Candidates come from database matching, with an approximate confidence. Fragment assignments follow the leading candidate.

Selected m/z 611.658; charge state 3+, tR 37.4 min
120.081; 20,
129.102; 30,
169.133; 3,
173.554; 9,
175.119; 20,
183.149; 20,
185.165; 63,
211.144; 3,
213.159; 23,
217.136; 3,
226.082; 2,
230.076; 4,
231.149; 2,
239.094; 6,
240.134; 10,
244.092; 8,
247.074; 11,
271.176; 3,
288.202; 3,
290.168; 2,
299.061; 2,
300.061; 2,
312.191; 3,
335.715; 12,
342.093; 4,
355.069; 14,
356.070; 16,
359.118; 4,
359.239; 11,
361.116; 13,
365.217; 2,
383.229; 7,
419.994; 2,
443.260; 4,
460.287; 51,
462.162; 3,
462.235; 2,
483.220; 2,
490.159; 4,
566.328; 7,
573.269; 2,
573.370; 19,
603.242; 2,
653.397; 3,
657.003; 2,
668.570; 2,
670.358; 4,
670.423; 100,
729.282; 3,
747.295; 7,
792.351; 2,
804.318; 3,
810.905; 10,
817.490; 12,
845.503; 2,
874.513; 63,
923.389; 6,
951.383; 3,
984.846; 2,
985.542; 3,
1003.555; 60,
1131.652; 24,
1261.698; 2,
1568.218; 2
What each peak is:
ion	m/z
y1 +R	175.12
y2 +L	288.20
y3 +A	359.24
y4 +T	460.29
y5 +I	573.37
y6 +P	670.42
y6^2	335.72
y7 +F	817.49
y8 +G	874.51
y9 +E	1003.56
y10 +K	1131.65
y10^2	566.33
y14^2	810.91
b2 +VL	213.16
b5 +MDN	573.27
y2-NH3	271.18
y4-NH3	443.26
y6-NH3	653.40
y9-H2O	985.54
a2	185.17
int(PI-CO)	183.15
int(PI)	211.14
int(NE-H2O)	226.08
int(DN)	230.08
int(NE)	244.09
int(MD)	247.07
int(PIT)	312.19
int(DNE)	359.12
int(MDN)	361.12
int(PITA)	383.23
int(KEGF)	462.24
int(MDNE)	490.16
imm(F)	120.08
First choice: VLMDNEKEGFPITALR [0.99]
Formula: C81H133N21O25S; Explained intensity: 79%; Cleavages seen: 12 of 15; Observed mass: 1831.952 Da; Order not fixed by the main ion series: V1-L2, M3-N5

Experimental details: Proteins were proteolysed with trypsin. Spectrometer: Orbitrap Fusion.